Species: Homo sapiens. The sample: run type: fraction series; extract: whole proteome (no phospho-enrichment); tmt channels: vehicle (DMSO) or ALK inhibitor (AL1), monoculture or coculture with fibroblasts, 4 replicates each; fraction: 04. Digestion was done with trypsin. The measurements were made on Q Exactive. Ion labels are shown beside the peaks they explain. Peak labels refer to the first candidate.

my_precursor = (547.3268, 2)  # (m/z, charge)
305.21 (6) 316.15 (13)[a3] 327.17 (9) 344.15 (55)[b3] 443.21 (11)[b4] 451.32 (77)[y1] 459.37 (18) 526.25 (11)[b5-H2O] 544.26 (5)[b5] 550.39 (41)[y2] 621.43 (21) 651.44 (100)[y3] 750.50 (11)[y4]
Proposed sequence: DDLVTVK[TMTpro] (high, 98%)
PTMs: a TMTpro tag on K7
Calculated mass: 1092.6351 Da
Precursor mass error: +3.6 ppm
Matched intensity: 86%
From protein: Dihydrolipoyllysine-residue succinyltransferase component of 2-oxoglutarate dehydrogenase complex, mitochondrial (DLST, P36957)
Neutral mass: 1092.639 Da